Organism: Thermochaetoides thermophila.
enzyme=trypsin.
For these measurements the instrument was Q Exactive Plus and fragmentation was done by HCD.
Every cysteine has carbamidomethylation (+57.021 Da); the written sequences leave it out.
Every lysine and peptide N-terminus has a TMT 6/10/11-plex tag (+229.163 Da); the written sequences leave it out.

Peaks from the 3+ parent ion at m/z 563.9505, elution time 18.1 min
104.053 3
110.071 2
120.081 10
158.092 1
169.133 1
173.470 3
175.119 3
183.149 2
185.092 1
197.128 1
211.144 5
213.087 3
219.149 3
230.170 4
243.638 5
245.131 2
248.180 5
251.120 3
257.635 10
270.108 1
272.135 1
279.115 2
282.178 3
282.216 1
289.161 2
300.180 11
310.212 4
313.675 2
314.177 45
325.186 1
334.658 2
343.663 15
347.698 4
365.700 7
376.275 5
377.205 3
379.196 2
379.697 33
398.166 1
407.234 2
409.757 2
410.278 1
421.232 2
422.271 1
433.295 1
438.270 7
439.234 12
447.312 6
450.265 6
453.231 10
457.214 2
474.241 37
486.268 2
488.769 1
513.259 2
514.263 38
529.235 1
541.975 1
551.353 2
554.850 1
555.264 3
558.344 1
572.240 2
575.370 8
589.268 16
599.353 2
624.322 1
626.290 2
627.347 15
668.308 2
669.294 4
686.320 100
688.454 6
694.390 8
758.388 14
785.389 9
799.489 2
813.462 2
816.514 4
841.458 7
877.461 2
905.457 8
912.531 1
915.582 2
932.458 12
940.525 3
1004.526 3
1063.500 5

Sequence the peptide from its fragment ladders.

The precursor m/z of 563.9505 at charge 3+ translates to a neutral mass of 1688.830 Da.

y series, reading in from the C-terminus, initial value water plus a proton (19.018):
y1 175.119: +156.101 = R
y ion 289.161: +114.042 = tentatively N, or G + G
y ion 474.241: +185.080 = possibly A + N, or G + Q (order not shown)
y ion 589.268: +115.027 = D
y ion 686.320: +97.052 = P
y ion 785.389: +99.069 = V
y ion 932.458: +147.069 = F
y ion 1063.500: +131.042 = M
The last y ion falls 626.34 short of MH+, which corresponds to a gap, left open

b series, read from the N-terminus, beginning at a proton (1.007):
b1 377.205: +376.198 = M(+15.99) with the terminal +229.16
b2 514.263: +137.058 = H
b3 627.347: +113.084 = L/I
b4 758.388: +131.041 = M
b5 905.457: +147.069 = F
b6 1004.526: +99.069 = V

The steps fix M(ox)HLMFVPD[185.080][114.042]R, where a mass stands for residues that they leave open. Any L could be I.

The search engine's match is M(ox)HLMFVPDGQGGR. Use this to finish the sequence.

GQ weighs 185.080, for the gap of 185.080.
GG weighs 114.043, for the gap of 114.042.
Peptide mass: 1688.833 Da (calculated).

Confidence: 99%
Assigned peaks: 175.119 is y1, 289.161 is y3, 474.241 is y5, 589.268 is y6, 686.320 is y7, 343.663 is y7(2+), 785.389 is y8, 932.458 is y9, 1063.500 is y10, 377.205 is b1, 514.263 is b2, 257.635 is b2(2+), 627.347 is b3, 314.177 is b3(2+), 758.388 is b4, 379.697 is b4(2+), 905.457 is b5, 453.231 is b5(2+), 1004.526 is b6, 158.092 is y1-17, 272.135 is y3-17, 457.214 is y5-17, 572.240 is y6-17, 668.308 is y7-18, 669.294 is y7-17, 334.658 is y7-18(2+), 450.265 is b2-64, 694.390 is b4-64, 841.458 is b5-64, 940.525 is b6-64, 486.268 is a2, 599.353 is a3, 877.461 is a5, 169.133 is int VP-28, 185.092 is int PD-28, 197.128 is int VP, 213.087 is int PD, 245.131 is int LM, 251.120 is int MF-28, 270.108 is int PDG, 279.115 is int MF, 398.166 is int PDGQ, 104.053 is immonium M, 110.071 is immonium H, 120.081 is immonium F, 230.170 is tag ion